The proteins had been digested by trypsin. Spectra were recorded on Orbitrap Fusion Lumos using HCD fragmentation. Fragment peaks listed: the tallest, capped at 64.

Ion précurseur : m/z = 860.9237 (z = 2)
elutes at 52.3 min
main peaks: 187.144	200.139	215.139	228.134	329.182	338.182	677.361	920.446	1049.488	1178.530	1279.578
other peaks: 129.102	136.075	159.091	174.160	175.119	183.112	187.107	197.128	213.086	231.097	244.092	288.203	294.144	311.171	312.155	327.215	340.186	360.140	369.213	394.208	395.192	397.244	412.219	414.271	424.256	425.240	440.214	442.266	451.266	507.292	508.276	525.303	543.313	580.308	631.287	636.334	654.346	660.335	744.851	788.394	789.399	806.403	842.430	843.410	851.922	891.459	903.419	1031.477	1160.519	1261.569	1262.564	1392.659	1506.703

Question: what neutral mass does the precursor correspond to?
Multiplying (m/z − 1.00728) by 2 gives a neutral mass of 1719.833 Da.

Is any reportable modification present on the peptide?
No, none.

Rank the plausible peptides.
TINLTEENEPEIYR, probability 99%

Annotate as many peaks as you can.
m/z 175.119: y1
m/z 338.182: y2
m/z 451.266: y3
m/z 580.308: y4
m/z 677.361: y5
m/z 806.403: y6
m/z 920.446: y7
m/z 1049.488: y8
m/z 1178.530: y9
m/z 1279.578: y10
m/z 1392.659: y11
m/z 1506.703: y12
m/z 215.139: b2
m/z 329.182: b3
m/z 442.266: b4
m/z 543.313: b5
m/z 660.335: y5-NH3
m/z 788.394: y6-H2O
m/z 903.419: y7-NH3
m/z 1031.477: y8-H2O
m/z 1160.519: y9-H2O
m/z 1261.569: y10-H2O
m/z 631.287: y10-H2O(2+)
m/z 744.851: y12-H2O(2+)
m/z 197.128: b2-H2O
m/z 311.171: b3-H2O
m/z 312.155: b3-NH3
m/z 424.256: b4-H2O
m/z 425.240: b4-NH3
m/z 525.303: b5-H2O
m/z 654.346: b6-H2O
m/z 187.144: a2
m/z 414.271: a4
m/z 851.922: precursor-H2O(2+)
m/z 200.139: int. IN-CO
m/z 213.086: int. TE-H2O
m/z 228.134: int. IN
m/z 231.097: int. TE
m/z 244.092: int. EN
m/z 340.186: int. PEI
m/z 360.140: int. TEE
m/z 136.075: imm. Y
m/z 1262.564: y10-H2O M+1

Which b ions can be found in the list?
b2, b3, b4 and b5.

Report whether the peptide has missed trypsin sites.
None present.

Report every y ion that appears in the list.
y1, y2, y3, y4, y5, y6, y7, y8, y9, y10, y11 and y12.

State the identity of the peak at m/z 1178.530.
The signal at m/z 1178.530 is annotated y9: the last 9 residues (EENEPEIYR), charge 1+.